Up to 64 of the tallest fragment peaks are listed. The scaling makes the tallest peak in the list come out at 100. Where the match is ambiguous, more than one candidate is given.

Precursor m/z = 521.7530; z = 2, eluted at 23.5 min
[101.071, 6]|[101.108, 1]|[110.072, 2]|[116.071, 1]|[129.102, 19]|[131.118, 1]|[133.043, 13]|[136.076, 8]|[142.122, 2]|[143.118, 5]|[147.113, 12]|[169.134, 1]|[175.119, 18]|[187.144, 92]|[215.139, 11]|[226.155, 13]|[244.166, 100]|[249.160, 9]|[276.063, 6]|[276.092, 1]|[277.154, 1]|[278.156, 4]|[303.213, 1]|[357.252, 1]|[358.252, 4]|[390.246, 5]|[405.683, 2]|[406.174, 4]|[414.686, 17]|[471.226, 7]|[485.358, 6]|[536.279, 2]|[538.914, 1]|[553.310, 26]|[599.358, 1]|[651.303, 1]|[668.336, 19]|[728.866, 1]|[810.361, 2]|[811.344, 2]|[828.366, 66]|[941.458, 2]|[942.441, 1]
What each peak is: y1 +R 175.119, y2 +K 303.213, y3 +S 390.246, y4 +Y 553.310, y5 +D 668.336, y6 +C[Carbamidomethyl] 828.366, y6^2 414.686, y7 +L 941.458, y7^2 471.226, b2 +TL 215.139, y4-NH3 536.279, y5-NH3 651.303, y6-H2O 810.361, y6-NH3 811.344, y6-H2O^2 405.683, y6-NH3^2 406.174, a2 187.144, int(C[Carbamidomethyl]D) 276.063, K immonium 101.108, C(cam) immonium 133.043, Y immonium 136.076
Peptide call: TLC[Carbamidomethyl]DYSKR
Probability: 99%
Modifications: carbamidomethylation on C3
Elemental formula: C43H71N13O15S
Error: +0.1 ppm
Share of listed intensity explained: 61%
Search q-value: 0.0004
Species: Homo sapiens
Observed mass: 1041.491 Da
Order not fixed by the main ion series: none

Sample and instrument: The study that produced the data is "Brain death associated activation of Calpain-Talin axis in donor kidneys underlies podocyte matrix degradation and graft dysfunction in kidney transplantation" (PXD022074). The sample was sourced from Homo sapiens. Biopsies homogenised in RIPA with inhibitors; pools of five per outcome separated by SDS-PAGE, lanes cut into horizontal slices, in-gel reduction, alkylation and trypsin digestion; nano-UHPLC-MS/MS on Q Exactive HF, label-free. Recorded for this sample: run type: fraction series; material: kidney cortex biopsy, pooled; fraction: gel slice 10. Peptides were produced with trypsin as the protease. MS instrument: Q Exactive HF.